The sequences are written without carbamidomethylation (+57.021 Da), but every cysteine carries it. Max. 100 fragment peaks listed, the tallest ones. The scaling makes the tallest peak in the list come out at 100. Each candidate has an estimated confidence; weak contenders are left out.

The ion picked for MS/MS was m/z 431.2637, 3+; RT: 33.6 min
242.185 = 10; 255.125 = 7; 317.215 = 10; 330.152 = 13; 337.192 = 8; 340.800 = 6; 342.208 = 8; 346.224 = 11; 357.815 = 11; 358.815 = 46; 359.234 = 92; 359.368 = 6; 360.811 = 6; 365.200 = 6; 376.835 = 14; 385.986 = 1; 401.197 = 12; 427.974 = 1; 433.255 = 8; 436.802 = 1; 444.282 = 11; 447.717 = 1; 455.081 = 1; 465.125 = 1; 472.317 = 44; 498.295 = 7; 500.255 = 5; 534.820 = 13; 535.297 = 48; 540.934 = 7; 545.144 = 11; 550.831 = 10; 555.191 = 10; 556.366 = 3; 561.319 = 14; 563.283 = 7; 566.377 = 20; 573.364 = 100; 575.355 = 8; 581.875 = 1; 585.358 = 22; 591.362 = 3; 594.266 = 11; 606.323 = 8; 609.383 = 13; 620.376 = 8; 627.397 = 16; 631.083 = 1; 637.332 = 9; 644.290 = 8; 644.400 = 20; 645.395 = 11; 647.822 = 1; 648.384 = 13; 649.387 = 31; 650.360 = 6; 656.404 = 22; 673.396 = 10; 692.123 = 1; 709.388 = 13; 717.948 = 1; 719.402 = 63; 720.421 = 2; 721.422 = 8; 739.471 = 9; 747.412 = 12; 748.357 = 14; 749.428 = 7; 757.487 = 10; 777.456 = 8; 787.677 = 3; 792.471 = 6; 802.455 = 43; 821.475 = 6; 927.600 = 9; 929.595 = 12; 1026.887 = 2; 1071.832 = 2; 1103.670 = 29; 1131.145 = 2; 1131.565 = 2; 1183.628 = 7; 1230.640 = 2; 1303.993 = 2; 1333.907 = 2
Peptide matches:
#1 GIGHGILATLLAR	0.99
Chemical formula: C58H102N18O15
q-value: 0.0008
Protein's organism: Periconia digitata
Neutral mass: 1290.769 Da
Marked peaks:
y(3) 359.234
y(4) 472.317
y(5) 573.364
y(6) 644.400
y(7) 757.487
y(9) 927.600
b(4) 365.200
b(6) 535.297
b(7) 648.384
b(8) 719.402
y(3)-NH3 342.208
y(7)-H2O 739.471
y(11)-H2O 1103.670
y(12)-NH3++ 609.383
b(9)-H2O 802.455

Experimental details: In terms of species, the sample is from Periconia digitata. Sample conditions: strain: Y3 (CNCM I-4278); material: mycelium. Digested with trypsin. Measured on timsTOF Pro.